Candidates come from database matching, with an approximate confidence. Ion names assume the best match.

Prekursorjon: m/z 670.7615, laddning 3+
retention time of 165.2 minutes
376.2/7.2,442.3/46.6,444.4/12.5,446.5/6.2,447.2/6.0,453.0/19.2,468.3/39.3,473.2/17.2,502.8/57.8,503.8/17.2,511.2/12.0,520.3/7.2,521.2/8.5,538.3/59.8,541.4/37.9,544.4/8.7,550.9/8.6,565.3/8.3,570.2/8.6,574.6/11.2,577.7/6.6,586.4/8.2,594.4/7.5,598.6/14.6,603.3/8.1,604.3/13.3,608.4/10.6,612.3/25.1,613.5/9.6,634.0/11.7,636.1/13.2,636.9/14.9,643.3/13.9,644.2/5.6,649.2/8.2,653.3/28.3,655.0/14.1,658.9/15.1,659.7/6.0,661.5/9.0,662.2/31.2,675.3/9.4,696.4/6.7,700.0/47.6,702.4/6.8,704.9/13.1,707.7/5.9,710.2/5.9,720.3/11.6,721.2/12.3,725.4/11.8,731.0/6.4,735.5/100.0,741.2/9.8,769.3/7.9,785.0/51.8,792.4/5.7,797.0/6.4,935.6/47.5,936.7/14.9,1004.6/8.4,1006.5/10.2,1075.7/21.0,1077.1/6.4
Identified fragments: 442.3 y(4) | 541.4 y(5) | 612.3 y(6) | 725.4 y(7) | 935.6 y(9) | 468.3 y(9)^2 | 1006.5 y(10) | 653.3 y(13)^2 | 702.4 y(14)^2 | 608.4 b(4) | 792.4 b(6) | 1004.6 b(8) | 502.8 b(8)^2 | 1075.7 b(9) | 538.3 b(9)^2 | 643.3 b(11)^2 | 700.0 b(12)^2 | 735.5 b(13)^2 | 785.0 b(14)^2 | 594.4 y(6)-H2O | 613.5 y(6) M+1 | 936.7 y(9) M+1
Peptide call: [TMT6plex]-APLPPSLVAPLLAVPGLR, 0.99
Chemical formula: C93[13C]4H165N22[15N]O22
Monoisotopic mass: 2009.2604 Da
Precursor error: +1.1 ppm
Explained intensity: 60%
Bonds covered: 9 of 17
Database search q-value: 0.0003
Protein: DNA polymerase II subunit 2 (PAPYR_1440, A0ABQ8UXY4)
Protein positions: 408-425
Species: Paratrimastix pyriformis
Neutral mass: 2009.263 Da
Stretches of unproven order: A1-P4, L7-V8, P10-L11, P15-R18

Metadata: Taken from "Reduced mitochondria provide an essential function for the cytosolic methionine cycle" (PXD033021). Sample: Paratrimastix pyriformis. Experimental condition: material: cells; tmt channels: differential centrifugation subcellular fractions (LOPIT). The digestion used trypsin. Tandem mass spectra were obtained on Orbitrap Fusion by means of CID fragmentation. MS2 resolution: low (0.5 m/z tolerance).